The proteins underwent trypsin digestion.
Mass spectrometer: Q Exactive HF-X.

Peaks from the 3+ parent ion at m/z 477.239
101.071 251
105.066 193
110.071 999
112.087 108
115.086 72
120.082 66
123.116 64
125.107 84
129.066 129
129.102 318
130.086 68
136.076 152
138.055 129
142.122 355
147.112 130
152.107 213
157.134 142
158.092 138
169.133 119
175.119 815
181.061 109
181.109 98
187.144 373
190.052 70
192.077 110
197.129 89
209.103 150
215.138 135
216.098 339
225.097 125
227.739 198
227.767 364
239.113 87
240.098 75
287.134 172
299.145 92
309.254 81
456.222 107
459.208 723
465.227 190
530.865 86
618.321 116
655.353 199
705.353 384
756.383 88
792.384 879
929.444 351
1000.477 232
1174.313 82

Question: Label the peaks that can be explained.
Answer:
  175.119 y1
  618.321 y5
  705.353 y6
  792.384 y7
  929.444 y8
  465.227 y8++
  1000.477 y9
  215.138 b2
  158.092 y1-NH3
  287.134 y2-NH3
  456.222 y8-H2O++
  197.129 b2-H2O
  187.144 a2
  181.109 AH-CO internal
  209.103 AH internal
  216.098 SQ internal
  225.097 HS internal
  101.071 immonium Q
  110.071 immonium H
  112.087 immonium R-NH3

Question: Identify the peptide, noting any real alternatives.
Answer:
  LTSQAHSSNTVER | 0.99

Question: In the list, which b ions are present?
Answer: b2.

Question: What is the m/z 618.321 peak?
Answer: The peak at m/z 618.321 comes from y5, that is, the last 5 residues (NTVER), charge 1+.